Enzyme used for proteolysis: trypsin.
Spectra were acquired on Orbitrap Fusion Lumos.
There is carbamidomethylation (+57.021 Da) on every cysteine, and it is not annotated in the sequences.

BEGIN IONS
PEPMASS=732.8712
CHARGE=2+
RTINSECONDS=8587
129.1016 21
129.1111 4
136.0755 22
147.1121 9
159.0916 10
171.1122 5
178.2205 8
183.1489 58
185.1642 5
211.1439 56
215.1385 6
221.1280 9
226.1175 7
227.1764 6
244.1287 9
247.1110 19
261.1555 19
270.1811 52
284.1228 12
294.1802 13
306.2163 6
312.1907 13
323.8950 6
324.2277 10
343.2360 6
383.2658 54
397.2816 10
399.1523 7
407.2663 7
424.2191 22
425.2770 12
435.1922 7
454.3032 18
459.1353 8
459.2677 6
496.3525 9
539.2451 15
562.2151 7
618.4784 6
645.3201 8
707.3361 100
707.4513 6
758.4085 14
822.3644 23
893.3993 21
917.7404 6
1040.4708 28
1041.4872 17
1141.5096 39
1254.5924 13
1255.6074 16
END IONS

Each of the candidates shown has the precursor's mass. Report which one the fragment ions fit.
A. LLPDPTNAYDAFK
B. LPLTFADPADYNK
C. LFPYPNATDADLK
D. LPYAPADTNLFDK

Answer: B

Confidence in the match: 99%
Assignments: y1-H2O (129.1016); Y immonium (136.0755); y1 (147.1121); a2 (183.1489); b2 (211.1439); LT internal (215.1385); y2-NH3 (244.1287); y2 (261.1555); ADP internal (284.1228); PLT-H2O internal (294.1802); b3-H2O (306.2163); PLT internal (312.1907); b3 (324.2277); a4 (397.2816); DPAD internal (399.1523); b4-H2O (407.2663); y3 (424.2191); b4 (425.2770); y4 (539.2451); PLTFAD internal (645.3201); y6 (707.3361); b7 (758.4085); y7 (822.3644); y8 (893.3993); y9 (1040.4708); y10 (1141.5096); y11 (1254.5924)